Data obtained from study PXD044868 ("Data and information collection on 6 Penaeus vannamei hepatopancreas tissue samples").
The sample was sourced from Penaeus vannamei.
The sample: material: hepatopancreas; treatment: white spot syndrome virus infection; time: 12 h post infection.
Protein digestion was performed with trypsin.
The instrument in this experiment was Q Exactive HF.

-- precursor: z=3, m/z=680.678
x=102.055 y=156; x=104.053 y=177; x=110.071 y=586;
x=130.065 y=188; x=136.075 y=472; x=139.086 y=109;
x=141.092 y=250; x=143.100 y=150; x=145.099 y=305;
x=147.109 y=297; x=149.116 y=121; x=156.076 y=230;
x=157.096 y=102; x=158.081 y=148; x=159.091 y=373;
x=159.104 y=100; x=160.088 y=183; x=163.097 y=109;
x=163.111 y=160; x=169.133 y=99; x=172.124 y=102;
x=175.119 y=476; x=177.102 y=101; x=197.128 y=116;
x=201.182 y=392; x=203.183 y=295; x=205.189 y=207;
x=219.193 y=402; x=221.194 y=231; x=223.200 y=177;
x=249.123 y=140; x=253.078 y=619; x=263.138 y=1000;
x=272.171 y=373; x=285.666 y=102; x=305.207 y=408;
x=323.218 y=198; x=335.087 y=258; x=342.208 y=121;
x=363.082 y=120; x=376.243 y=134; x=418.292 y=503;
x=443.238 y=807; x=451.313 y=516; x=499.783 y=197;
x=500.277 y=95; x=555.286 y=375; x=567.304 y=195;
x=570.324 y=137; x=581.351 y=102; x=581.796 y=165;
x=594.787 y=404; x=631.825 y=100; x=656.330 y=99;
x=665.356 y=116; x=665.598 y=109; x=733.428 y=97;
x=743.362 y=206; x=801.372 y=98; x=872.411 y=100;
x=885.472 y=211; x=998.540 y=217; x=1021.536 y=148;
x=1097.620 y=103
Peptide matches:
1. (itraq8)-LWAGTMGFESTPGEPR (99%)
Formula: C84[13C]7H138N23[15N]O27S
Intensity explained: 19%
Bonds covered: 8 of 15
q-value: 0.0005
Source protein: Regucalcin (C7M84_013350, A0A423SWB6)
Residues: 127-142
Species: Penaeus vannamei
Observed mass: 2039.012 Da
Order not shown by the fragments: W2-G7, P12-E14
Labelled peaks: 175.119 y1 +R, 272.171 y2 +P, 555.286 y5 +PGE, 656.330 y6 +T, 743.362 y7 +S, 872.411 y8 +E, 418.292 b1 +(itraq8)-L, 1021.536 b7, 102.055 Imm-E, 104.053 Imm-M, 159.091 Imm-W